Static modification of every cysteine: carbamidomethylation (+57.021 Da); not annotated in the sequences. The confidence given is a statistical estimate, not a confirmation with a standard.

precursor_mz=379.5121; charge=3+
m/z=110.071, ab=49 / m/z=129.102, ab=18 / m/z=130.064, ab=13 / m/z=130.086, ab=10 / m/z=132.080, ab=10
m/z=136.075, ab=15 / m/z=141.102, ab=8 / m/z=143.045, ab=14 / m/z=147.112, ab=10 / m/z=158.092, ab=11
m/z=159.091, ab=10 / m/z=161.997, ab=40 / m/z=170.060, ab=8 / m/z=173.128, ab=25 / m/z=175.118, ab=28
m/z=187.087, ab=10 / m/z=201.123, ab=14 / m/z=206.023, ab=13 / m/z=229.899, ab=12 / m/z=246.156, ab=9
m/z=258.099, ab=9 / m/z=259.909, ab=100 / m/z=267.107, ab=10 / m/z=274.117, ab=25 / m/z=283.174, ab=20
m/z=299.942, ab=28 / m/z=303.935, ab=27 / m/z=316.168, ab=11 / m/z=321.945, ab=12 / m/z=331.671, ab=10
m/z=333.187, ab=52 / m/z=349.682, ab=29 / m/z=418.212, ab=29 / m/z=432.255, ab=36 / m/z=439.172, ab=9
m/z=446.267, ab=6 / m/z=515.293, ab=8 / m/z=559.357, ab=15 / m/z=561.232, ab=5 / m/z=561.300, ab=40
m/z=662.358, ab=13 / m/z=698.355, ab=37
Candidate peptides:
1) DWHHEVSAR, probability 99%
Theoretical neutral mass: 1135.5159 Da; Mass error: -1.3 ppm; Bonds covered: 7 of 8; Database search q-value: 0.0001; Observed mass: 1135.514 Da; Residues whose order the peaks leave open: D1-W2
Matched peaks: y3 at 333.187 | Imm-H at 110.071 | y5 at 561.300 | y6 at 698.355 | y4 at 432.255 | y7(2+) at 418.212 | y6(2+) at 349.682 | y1 at 175.118 | a2 at 274.117 | y1-NH3 at 158.092 | Imm-W at 159.091 | int. HE at 267.107 | b3 at 439.172 | y2 at 246.156

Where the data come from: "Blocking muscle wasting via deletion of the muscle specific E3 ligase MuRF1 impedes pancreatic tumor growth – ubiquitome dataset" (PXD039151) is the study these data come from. The material is from Mus musculus. Recorded for this sample: material: tibialis anterior muscle (pooled); extract: diGly (K-ε-GG) ubiquitin remnant peptide enrichment. Digestion of the proteins employed trypsin. Peptides were fragmented with HCD and the spectra were recorded on Orbitrap Fusion Lumos.